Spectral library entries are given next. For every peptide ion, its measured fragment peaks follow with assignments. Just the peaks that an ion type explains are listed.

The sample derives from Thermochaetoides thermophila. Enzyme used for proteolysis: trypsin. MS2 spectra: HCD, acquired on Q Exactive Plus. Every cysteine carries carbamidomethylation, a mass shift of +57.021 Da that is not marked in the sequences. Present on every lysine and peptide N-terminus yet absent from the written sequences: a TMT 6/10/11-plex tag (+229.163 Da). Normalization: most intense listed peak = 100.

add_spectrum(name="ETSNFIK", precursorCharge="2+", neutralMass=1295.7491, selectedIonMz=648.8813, masses=[230.169, 331.217, 359.212, 376.275, 432.265, 460.259, 489.359, 547.290, 636.428, 661.334, 780.407, 808.401, 837.503, 921.486, 938.546], heights=[100, 14, 56, 81, 6, 15, 23, 6, 15, 31, 9, 22, 8, 6, 7], label=["whole tag", "a1", "b1", "y1", "a2", "b2", "y2", "b3", "y3", "b4", "a5", "b5", "y5", "b6", "y6"])
ID confidence: secure